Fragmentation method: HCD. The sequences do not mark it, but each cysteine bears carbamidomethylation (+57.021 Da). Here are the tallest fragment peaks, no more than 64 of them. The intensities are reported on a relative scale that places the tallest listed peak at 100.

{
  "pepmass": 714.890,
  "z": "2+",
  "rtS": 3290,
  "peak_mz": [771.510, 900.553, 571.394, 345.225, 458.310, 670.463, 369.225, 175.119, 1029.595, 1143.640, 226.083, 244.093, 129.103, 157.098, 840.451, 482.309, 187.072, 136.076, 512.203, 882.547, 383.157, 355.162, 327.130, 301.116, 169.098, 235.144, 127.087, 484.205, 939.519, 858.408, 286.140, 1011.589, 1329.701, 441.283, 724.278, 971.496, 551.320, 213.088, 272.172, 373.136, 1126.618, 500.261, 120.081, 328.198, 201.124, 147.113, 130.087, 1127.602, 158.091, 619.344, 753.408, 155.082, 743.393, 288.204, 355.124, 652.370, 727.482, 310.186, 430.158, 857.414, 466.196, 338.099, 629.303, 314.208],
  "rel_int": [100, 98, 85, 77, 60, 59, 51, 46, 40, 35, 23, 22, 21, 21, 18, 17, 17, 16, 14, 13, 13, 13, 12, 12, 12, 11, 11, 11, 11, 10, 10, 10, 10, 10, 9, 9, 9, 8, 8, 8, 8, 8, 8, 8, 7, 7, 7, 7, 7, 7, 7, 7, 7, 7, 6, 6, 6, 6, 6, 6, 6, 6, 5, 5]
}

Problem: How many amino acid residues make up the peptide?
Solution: A total of 13 residues.

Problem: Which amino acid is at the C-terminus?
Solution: The residue is arginine (R).

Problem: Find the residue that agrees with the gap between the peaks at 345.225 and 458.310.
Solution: Measured gap 113.085 versus residue mass 113.084: a match to leucine or isoleucine (L/I).

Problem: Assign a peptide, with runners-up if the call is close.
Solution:
1. VGENEETVIIGLR - firm

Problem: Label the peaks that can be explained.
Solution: a2 = 129.103; b2 = 157.098; y1-NH3 = 158.091; y1 = 175.119; int GE = 187.072; int TV = 201.124; int EN-H2O = 226.083; int EN = 244.093; b3 = 286.140; y2 = 288.204; int GEN = 301.116; int TVI = 314.208; y3-NH3 = 328.198; y3 = 345.225; int ENE-H2O = 355.124; int ENE = 373.136; b4-NH3 = 383.157; int GENE = 430.158; y4-NH3 = 441.283; y4 = 458.310; b5-NH3 = 512.203; y5 = 571.394; y6 = 670.463; y7 = 771.510; y8-H2O = 882.547; y8 = 900.553; y9-H2O = 1011.589; y9 = 1029.595; y10-NH3 = 1126.618; y10 = 1143.640; y12 = 1329.701

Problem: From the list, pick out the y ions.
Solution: y1, y2, y3, y4, y5, y6, y7, y8, y9, y10 and y12.

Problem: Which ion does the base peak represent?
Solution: m/z 771.510 is due to y7, that is, the last 7 residues (TVIIGLR), charge 1+.

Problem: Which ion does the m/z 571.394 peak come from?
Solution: The peak at m/z 571.394 belongs to y5, i.e. the last 5 residues (IIGLR), charge 1+.